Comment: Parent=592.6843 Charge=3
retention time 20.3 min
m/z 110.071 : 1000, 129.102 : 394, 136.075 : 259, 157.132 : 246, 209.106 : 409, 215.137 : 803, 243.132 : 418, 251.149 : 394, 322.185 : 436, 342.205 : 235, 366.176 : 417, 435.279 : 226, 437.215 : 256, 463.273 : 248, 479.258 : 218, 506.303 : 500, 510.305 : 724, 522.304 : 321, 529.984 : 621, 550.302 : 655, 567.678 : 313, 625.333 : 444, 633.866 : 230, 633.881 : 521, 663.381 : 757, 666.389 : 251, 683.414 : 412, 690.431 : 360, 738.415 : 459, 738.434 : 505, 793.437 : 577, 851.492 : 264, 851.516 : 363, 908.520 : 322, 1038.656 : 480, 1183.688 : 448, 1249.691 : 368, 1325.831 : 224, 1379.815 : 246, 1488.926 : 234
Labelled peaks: 510.305 = y5, 625.333 = y6, 738.415 = y7, 851.492 = y8, 243.132 = b2, 463.273 = b8++, 1038.656 = b9, 633.881 = b11++, 1379.815 = b12, 690.431 = b12++, 908.520 = b8-NH3, 1249.691 = b11-NH3, 215.137 = a2, 209.106 = internal HA, 251.149 = internal LH, 322.185 = internal LHA, 342.205 = internal LLD, 366.176 = internal DLH, 435.279 = internal LHAL, 437.215 = internal DLHA, 479.258 = internal LDLH, 110.071 = Imm-H
Sequences that fit:
1. LEKKLNQALLDLHALG | strong
Modified residues: none | Chemical formula: C80H138N22O23 | Monoisotopic mass: 1775.0305 Da | Error: +0.3 ppm | Explained intensity: 56% | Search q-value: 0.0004 | Protein match: Ferritin light chain (FTL, P02792) | Residues: 103-118 | Species: Homo sapiens | Residues whose order the peaks leave open: L1-E2, K3-A8, H13-G16

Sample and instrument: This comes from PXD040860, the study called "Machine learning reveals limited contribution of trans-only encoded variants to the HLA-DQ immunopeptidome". Derived from Homo sapiens. Sample conditions: run type: fraction series; strain: IHW09060; material: HLA-homozygous B lymphoblastoid cells; medium: RPMI with 15% fetal bovine serum and sodium pyruvate; extract: HLA-DQ-bound peptides (SPVL3 antibody affinity eluate); fraction: RP-HPLC fraction 23. Digestion: none; peptides measured without protease treatment. Tandem mass spectra were obtained on TripleTOF 5600.